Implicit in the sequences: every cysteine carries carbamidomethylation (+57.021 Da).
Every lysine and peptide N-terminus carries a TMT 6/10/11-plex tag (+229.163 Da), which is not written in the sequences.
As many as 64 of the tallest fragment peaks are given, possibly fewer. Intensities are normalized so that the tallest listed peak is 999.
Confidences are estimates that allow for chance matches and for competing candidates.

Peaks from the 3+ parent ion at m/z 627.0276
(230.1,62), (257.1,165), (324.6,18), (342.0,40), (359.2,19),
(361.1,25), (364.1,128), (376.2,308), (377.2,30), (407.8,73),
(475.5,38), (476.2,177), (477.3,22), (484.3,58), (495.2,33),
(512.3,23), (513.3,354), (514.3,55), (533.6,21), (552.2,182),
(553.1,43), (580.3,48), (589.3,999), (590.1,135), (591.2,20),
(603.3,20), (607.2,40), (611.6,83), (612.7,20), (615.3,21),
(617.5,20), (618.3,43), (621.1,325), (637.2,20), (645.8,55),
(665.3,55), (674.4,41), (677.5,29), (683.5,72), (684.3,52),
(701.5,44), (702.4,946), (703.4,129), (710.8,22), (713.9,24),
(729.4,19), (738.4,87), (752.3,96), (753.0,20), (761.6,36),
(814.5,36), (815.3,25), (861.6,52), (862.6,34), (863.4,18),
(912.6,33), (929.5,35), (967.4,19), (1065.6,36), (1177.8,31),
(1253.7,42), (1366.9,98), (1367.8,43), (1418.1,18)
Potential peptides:
1. MDLLPLH[Oxidation]MGLHK (likely, 80%)
2. MDLLPLHM[Oxidation]GLHK (unlikely, 20%)
Protein match: Protein-glutamine gamma-glutamyltransferase 2 (TGM2, P21980)
Organism: Homo sapiens
Annotated peaks, assuming the first: 257.1 [y2^2], 376.2 [y1], 377.2 [y1 isotope], 407.8 [y5^2], 476.2 [b2], 477.3 [b2 isotope], 484.3 [y6^2], 513.3 [y2], 514.3 [y2 isotope], 589.3 [b3 or y8^2], 618.3 [b9-18^2], 621.1 [parent-18^3], 645.8 [y9^2], 674.4 [a4], 683.5 [y4], 702.4 [b4 or y10^2], 752.3 [b11^2], 814.5 [y5], 912.6 [b6], 967.4 [y6], 1065.6 [b7], 1177.8 [y8], 1253.7 [b9], 1366.9 [b10], 1367.8 [b10 isotope]

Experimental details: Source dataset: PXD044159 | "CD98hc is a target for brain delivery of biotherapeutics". Sample origin: Homo sapiens. Protease for the digest: trypsin. For these measurements the instrument was Orbitrap Fusion and fragmentation was done by CID. Expect fragment mass errors of up to 0.5 m/z.